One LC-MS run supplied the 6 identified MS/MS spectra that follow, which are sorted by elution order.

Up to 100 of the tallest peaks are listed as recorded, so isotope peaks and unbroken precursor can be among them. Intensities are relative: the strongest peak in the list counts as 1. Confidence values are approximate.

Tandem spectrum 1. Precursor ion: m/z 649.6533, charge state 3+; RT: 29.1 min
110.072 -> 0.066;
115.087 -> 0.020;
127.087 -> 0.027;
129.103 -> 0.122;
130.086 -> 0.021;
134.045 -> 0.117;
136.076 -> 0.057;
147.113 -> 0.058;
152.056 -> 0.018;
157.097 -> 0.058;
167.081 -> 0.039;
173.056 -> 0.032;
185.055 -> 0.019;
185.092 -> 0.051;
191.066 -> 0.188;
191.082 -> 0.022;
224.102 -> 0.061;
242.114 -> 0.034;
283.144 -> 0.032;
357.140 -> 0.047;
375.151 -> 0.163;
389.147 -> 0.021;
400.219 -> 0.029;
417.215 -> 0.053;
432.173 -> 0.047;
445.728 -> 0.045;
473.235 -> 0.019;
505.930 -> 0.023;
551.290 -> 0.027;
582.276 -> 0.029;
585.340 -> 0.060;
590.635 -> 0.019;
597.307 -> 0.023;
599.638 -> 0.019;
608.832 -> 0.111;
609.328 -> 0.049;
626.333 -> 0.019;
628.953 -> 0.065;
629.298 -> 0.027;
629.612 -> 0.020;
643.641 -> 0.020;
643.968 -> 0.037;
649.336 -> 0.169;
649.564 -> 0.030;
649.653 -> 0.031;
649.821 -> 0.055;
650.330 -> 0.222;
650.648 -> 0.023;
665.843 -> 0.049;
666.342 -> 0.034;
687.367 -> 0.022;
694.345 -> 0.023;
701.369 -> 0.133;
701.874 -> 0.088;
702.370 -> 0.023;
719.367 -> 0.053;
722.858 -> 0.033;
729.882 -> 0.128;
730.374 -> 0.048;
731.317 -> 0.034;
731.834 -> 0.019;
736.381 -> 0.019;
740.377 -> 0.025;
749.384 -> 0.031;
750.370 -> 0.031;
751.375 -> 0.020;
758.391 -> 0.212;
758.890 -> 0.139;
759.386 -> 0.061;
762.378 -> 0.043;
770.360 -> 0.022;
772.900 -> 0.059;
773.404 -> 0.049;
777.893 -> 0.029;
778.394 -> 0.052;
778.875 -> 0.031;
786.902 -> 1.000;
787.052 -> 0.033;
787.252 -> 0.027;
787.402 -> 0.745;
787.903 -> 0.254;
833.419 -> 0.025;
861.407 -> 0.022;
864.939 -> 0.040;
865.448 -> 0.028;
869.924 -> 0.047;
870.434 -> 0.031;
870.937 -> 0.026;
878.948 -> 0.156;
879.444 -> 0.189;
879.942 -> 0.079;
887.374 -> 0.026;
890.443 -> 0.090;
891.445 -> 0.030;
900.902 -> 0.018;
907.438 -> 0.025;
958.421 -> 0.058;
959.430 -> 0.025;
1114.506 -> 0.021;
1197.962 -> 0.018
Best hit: KGPGPGGPGGAGVARGGAGGGPSGD
Conf.: 0.99
Elemental formula: C79H127N29O29
Theoretical neutral mass: 1945.9354 Da
Bonds covered: 13 of 24
Source protein: Neurogranin (NRGN, Q92686)
Annotation: GV-CO internal at 129.103, y1+ at 134.045, GV internal at 157.097, PS-H2O internal at 167.081, y2-H2O+ at 173.056, PS internal at 185.092, y2+ at 191.066, GPS-H2O internal at 224.102, GPS internal at 242.114, y4-H2O+ at 357.140, y4+ at 375.151, b11++ at 417.215, y5+ at 432.173, b12++ at 445.728, b7+ at 551.290, b15++ at 608.832, b15++ 13C at 609.328, parent-H2O+++ at 643.641, parent-NH3+++ at 643.968, parent+++ at 649.653, b17++ at 665.843, b17++ 13C at 666.342, b9-H2O+ at 687.367, b18++ at 701.369, b18++ 13C at 701.874, b18++ 13C2 at 702.370, b19++ at 729.882, b20-H2O++ at 749.384, b20++ at 758.391, b20++ 13C at 758.890, b20++ 13C2 at 759.386, b10+ at 762.378, b21-H2O++ at 777.893, b21-NH3++ at 778.394, b21++ at 786.902, b21++ 13C at 787.402, b21++ 13C2 at 787.903, b11+ at 833.419, b23-H2O++ at 869.924, b23++ at 878.948, b23++ 13C at 879.444, b23++ 13C2 at 879.942, b12+ at 890.443, b12+ 13C at 891.445, b24++ at 907.438, y12+ at 958.421, y12+ 13C at 959.430, y14+ at 1114.506

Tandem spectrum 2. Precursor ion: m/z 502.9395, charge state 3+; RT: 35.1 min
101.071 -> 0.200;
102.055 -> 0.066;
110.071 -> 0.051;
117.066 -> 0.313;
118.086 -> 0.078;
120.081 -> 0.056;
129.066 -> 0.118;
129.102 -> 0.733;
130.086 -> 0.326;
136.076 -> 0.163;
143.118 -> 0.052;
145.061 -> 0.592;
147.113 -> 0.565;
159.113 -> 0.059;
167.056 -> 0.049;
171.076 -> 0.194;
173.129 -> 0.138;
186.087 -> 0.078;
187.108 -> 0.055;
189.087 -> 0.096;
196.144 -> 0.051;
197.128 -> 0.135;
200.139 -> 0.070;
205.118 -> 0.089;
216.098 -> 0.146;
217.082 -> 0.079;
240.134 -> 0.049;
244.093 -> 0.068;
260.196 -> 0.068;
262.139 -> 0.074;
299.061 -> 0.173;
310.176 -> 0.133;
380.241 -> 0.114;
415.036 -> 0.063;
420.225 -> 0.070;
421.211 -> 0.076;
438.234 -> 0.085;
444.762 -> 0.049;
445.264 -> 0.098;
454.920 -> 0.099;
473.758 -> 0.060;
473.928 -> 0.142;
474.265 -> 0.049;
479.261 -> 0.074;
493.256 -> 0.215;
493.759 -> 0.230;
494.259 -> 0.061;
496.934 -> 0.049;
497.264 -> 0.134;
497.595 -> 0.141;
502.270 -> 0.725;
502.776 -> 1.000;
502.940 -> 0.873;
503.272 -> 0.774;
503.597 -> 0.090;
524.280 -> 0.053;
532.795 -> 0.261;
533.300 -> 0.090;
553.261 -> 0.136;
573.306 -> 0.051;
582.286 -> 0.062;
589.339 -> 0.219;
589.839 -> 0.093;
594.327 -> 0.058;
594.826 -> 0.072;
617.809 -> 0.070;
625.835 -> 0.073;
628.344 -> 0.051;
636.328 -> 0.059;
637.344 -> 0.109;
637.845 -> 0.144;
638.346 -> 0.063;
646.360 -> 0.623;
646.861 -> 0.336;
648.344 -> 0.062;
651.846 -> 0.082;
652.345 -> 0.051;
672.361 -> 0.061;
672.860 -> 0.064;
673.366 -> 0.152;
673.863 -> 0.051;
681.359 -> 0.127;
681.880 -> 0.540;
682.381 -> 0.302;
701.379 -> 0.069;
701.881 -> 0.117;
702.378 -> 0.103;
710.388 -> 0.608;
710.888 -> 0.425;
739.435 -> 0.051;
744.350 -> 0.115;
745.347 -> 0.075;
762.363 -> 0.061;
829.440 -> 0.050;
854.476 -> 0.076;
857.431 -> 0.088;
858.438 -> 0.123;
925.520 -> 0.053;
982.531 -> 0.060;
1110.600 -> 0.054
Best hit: SGANINRIKDQYK
Conf.: 0.99
Elemental formula: C64H107N21O21
Theoretical neutral mass: 1505.7950 Da
Bonds covered: 10 of 12
Source protein: Vigilin (HDLBP, Q00341)
Annotation: imm. Q at 101.071, a2+ at 117.066, GA internal at 129.066, y1-H2O+ at 129.102, y1-NH3+ at 130.086, imm. Y at 136.076, b2+ at 145.061, y1+ at 147.113, AN internal at 186.087, b3+ at 216.098, DQ internal at 244.093, y2+ at 310.176, y3-H2O+ at 420.225, y3-NH3+ at 421.211, y3+ at 438.234, y11+++ at 454.920, y12+++ at 473.928, y12+++ 13C at 474.265, parent-H2O+++ at 496.934, parent-NH3+++ at 497.264, parent-NH3+++ 13C at 497.595, parent+++ at 502.940, parent+++ 13C at 503.272, y8-NH3++ at 524.280, y8++ at 532.795, y8++ 13C at 533.300, y4+ at 553.261, y9++ at 589.339, y9++ 13C at 589.839, y10-NH3++ at 637.845, y10-NH3++ 13C at 638.346, y10++ at 646.360, y10++ 13C at 646.861, y11-NH3++ at 673.366, y11-NH3++ 13C at 673.863, y5+ at 681.359, y11++ at 681.880, y11++ 13C at 682.381, y12-H2O++ at 701.379, y12-NH3++ at 701.881, y12-NH3++ 13C at 702.378, y12++ at 710.388, y12++ 13C at 710.888

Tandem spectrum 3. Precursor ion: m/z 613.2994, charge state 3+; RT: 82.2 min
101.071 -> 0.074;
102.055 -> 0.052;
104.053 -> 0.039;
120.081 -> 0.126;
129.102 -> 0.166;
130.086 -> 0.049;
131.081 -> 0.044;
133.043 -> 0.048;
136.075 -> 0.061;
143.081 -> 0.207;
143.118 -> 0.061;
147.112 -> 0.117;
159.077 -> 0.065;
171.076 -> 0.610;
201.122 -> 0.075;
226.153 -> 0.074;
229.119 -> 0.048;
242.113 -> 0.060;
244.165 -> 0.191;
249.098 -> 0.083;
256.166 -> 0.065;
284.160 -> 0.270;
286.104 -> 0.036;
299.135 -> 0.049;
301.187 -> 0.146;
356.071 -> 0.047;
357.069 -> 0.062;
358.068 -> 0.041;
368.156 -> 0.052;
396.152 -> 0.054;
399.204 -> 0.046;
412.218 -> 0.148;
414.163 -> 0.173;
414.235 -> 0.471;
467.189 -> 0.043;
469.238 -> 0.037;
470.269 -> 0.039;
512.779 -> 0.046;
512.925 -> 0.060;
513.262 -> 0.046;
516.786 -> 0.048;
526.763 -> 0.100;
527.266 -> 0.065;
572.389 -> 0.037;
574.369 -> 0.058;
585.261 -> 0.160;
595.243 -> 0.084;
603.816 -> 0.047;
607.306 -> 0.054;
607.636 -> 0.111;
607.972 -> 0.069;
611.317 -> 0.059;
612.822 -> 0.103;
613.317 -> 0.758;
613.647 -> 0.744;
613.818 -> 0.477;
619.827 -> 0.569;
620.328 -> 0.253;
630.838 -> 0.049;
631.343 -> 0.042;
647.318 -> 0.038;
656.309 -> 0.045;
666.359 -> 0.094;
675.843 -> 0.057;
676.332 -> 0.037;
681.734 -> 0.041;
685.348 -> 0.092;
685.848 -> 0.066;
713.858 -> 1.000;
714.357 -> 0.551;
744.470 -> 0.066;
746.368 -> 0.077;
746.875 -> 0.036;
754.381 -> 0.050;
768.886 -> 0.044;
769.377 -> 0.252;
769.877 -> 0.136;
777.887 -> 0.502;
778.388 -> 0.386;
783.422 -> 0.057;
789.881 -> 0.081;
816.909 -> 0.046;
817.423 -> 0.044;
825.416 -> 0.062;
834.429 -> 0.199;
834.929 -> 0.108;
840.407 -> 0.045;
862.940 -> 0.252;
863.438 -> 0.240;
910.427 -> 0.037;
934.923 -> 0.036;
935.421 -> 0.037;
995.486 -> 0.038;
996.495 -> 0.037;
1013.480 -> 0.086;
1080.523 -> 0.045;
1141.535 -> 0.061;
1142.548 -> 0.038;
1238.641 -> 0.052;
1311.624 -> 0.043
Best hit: TGTSC(cam)ALDC(cam)GAGIGRITK
Conf.: 0.90
Elemental formula: C73H128N24O27S2
Theoretical neutral mass: 1836.8822 Da
Bonds covered: 9 of 17
Source protein: N-terminal Xaa-Pro-Lys N-methyltransferase 1 (NTMT1, Q9BV86)
Annotation: y1-H2O+ at 129.102, y1-NH3+ at 130.086, a2+ at 131.081, imm. C(cam) at 133.043, y1+ at 147.112, b2+ at 159.077, b3-H2O+ at 242.113, y10++ at 516.786, y5+ at 574.369, parent-H2O+++ at 607.306, parent-NH3+++ at 607.636, parent-NH3+++ 13C at 607.972, y12++ at 630.838, y12++ 13C at 631.343, y13++ at 666.359, y7+ at 744.470, y14++ at 746.368, y14++ 13C at 746.875, y15++ at 789.881, y16++ at 840.407

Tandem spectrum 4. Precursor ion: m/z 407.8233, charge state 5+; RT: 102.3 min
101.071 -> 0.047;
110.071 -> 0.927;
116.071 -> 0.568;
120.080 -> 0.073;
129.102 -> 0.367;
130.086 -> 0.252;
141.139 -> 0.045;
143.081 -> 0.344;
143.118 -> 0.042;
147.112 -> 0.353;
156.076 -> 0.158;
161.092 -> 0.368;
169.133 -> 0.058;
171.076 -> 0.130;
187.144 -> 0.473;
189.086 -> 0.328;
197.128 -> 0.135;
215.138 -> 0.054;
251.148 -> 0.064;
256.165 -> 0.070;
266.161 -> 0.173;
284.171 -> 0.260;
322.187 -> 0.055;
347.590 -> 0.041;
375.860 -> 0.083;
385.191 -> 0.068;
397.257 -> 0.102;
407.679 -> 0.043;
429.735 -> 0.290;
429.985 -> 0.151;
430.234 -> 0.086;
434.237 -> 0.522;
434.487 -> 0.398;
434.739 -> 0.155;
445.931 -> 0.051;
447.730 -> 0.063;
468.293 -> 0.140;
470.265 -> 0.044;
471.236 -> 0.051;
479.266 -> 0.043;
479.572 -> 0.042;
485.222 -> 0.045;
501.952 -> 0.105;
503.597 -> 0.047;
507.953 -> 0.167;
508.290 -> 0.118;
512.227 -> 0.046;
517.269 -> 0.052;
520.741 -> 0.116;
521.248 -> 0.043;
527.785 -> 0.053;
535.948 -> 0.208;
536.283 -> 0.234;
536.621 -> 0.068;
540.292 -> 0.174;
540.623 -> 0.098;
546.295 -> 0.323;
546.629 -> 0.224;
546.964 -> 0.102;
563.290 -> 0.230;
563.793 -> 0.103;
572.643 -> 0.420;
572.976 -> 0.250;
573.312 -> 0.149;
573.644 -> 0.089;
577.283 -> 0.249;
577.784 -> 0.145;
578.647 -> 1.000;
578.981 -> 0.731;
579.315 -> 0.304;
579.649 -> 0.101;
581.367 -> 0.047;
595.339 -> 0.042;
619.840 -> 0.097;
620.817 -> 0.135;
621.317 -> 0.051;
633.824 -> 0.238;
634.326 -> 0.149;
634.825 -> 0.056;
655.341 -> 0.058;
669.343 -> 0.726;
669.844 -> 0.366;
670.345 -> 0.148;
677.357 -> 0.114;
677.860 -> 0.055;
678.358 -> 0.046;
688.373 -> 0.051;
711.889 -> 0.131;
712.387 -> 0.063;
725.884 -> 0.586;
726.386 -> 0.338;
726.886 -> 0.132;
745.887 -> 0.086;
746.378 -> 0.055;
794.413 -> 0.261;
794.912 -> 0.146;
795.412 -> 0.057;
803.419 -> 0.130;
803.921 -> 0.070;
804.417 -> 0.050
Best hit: STLPDADREREAILAIHK
Conf.: 0.99
Elemental formula: C87H147N27O29
Theoretical neutral mass: 2034.0858 Da
Bonds covered: 9 of 17
Source protein: Alpha-actinin-4 (ACTN4, O43707)
Annotation: imm. H at 110.071, y1-H2O+ at 129.102, y1-NH3+ at 130.086, y1+ at 147.112, a2+ at 161.092, b2-H2O+ at 171.076, b2+ at 189.086, y2-H2O+ at 266.161, y2+ at 284.171, AIH internal at 322.187, y15^5 at 347.590, y3+ at 397.257, y11+++ at 445.931, y4+ at 468.293, y13+++ at 507.953, y13+++ 13C at 508.290, y14+++ at 546.295, y14+++ 13C at 546.629, y14+++ 13C2 at 546.964, y15+++ at 578.647, y15+++ 13C at 578.981, y15+++ 13C2 at 579.315, y15+++ 13C3 at 579.649

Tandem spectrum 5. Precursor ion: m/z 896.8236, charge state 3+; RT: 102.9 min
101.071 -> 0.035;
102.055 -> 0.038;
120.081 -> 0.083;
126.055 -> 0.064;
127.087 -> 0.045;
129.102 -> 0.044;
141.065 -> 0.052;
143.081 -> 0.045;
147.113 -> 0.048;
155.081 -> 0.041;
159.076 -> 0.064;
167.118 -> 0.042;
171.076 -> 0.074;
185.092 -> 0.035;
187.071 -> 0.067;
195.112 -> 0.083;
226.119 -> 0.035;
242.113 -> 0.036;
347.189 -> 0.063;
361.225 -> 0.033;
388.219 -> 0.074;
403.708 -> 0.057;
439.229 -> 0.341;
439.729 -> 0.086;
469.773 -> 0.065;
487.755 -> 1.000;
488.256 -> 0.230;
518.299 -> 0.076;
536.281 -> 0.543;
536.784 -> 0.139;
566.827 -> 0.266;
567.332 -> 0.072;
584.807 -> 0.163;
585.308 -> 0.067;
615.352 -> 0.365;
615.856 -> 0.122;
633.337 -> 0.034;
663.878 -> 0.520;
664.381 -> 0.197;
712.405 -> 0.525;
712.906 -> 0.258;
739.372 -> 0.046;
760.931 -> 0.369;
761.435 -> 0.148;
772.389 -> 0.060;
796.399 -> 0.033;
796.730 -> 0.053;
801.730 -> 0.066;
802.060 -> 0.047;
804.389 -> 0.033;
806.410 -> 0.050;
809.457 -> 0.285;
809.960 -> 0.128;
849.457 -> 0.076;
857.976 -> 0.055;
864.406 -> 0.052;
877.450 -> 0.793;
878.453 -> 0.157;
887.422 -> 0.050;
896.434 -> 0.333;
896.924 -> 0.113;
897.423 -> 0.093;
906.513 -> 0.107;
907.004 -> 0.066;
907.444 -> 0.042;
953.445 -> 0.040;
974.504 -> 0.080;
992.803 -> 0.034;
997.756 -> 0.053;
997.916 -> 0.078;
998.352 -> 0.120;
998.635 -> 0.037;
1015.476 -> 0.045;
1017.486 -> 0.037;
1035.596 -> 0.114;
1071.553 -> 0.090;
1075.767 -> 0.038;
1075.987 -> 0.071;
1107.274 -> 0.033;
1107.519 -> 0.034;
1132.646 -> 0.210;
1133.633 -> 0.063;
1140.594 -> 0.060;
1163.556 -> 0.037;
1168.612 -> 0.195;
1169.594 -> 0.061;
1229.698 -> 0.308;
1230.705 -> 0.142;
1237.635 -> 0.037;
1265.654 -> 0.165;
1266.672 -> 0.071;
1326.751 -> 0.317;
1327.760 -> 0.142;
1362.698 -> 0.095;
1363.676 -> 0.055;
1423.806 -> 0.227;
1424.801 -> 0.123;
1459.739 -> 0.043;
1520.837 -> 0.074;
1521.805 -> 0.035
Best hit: (ac)-AAPEPARAAPPPPPPPPPPPGADRVVK
Conf.: 0.99
Elemental formula: C124H194N34O33
Theoretical neutral mass: 2687.4548 Da
Bonds covered: 13 of 26
Source protein: Serine/threonine-protein phosphatase 2B catalytic subunit beta isoform (PPP3CB, P16298)
Annotation: imm. E at 102.055, PG-CO internal at 127.087, y1-H2O+ at 129.102, AA internal at 143.081, y1+ at 147.113, PG internal at 155.081, AD-CO internal at 159.076, PP-CO internal at 167.118, b2+ at 185.092, AD internal at 187.071, PP internal at 195.112, PGA internal at 226.119, b8++ at 403.708, b9++ at 439.229, b9++ 13C at 439.729, y9++ at 469.773, b10++ at 487.755, b10++ 13C at 488.256, y10++ at 518.299, b11++ at 536.281, b11++ 13C at 536.784, y11++ at 566.827, y11++ 13C at 567.332, b12++ at 584.807, b12++ 13C at 585.308, y12++ at 615.352, y12++ 13C at 615.856, b13++ at 633.337, y13++ at 663.878, y13++ 13C at 664.381, y14++ at 712.405, y14++ 13C at 712.906, y15++ at 760.931, y15++ 13C at 761.435, b8+ at 806.410, y16++ at 809.457, y16++ 13C at 809.960, a9+ at 849.457, y17++ at 857.976, b9+ at 877.450, b9+ 13C at 878.453, y18++ at 906.513, b10+ at 974.504, y10+ at 1035.596, b11+ at 1071.553, y11+ at 1132.646, b12+ at 1168.612, y12+ at 1229.698, y12+ 13C at 1230.705, b13+ at 1265.654, y13+ at 1326.751, y13+ 13C at 1327.760, y14+ at 1423.806, y14+ 13C at 1424.801

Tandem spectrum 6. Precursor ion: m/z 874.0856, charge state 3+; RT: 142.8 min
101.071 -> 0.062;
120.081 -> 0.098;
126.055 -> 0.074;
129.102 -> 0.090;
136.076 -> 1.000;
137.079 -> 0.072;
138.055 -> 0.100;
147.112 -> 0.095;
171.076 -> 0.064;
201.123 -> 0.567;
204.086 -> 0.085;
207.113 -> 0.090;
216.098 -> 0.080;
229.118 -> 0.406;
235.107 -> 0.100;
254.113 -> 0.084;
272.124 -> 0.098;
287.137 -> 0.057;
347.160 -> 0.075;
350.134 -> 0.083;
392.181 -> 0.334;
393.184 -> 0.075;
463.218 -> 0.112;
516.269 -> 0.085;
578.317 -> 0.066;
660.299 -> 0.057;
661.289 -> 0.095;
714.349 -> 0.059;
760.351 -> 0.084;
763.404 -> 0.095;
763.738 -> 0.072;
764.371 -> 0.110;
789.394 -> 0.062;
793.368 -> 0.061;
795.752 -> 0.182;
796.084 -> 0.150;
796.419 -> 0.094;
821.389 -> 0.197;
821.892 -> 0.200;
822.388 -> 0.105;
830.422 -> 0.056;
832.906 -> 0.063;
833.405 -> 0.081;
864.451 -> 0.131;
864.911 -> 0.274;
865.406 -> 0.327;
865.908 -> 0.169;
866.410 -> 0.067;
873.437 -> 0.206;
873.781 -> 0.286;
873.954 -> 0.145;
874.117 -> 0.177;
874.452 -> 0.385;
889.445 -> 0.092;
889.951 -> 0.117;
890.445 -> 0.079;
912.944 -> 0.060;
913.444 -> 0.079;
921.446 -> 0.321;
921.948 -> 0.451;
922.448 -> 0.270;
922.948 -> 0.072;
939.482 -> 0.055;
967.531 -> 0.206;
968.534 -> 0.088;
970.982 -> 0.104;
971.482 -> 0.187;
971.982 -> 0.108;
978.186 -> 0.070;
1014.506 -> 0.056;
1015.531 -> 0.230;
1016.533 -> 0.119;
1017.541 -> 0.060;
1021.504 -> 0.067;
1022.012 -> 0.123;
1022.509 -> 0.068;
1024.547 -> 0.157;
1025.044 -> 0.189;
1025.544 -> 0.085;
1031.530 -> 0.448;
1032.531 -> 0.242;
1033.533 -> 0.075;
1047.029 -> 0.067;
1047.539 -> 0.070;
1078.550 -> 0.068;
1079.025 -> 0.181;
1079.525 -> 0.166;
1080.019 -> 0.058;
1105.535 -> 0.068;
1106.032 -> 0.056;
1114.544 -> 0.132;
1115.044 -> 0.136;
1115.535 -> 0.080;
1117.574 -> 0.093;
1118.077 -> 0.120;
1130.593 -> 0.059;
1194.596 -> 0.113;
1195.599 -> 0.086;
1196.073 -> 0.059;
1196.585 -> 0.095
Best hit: DLYANTVLSGGSTM(ox)YPGIADRM(ox)QK
Conf.: 0.90
Elemental formula: C111H178N30O39S2
Theoretical neutral mass: 2619.2309 Da
Bonds covered: 8 of 23
Source protein: Beta-actin-like protein 2 (ACTBL2, Q562R1)
Annotation: imm. Q at 101.071, y1-H2O+ at 129.102, imm. Y at 136.076, imm. Y 13C at 137.079, y1+ at 147.112, a2+ at 201.123, b2+ at 229.118, ANT internal at 287.137, b3+ at 392.181, b3+ 13C at 393.184, b4+ at 463.218, y9++ at 516.269, y4+ at 578.317, b6-H2O+ at 660.299, b6-NH3+ at 661.289, b7-NH3+ at 760.351, y6+ at 764.371, y17-H2O++ at 913.444, y9-CH4SO+ at 967.531, y9-CH4SO+ 13C at 968.534, y9-NH3+ at 1014.506, y9+ at 1031.530, y9+ 13C at 1032.531, y9+ 13C2 at 1033.533, y10-CH4SO+ at 1130.593, y10+ at 1194.596, y10+ 13C at 1195.599, y22++ at 1196.585

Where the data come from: The sample comes from Homo sapiens. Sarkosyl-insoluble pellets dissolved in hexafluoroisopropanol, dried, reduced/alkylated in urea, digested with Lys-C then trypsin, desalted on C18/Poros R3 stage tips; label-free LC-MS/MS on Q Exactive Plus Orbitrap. Sample conditions: material: brain; extract: sarkosyl-insoluble fraction; method: label-free LC-MS/MS, Q Exactive Plus. The peptides result from digestion with trypsin. Fragment ions were generated by HCD.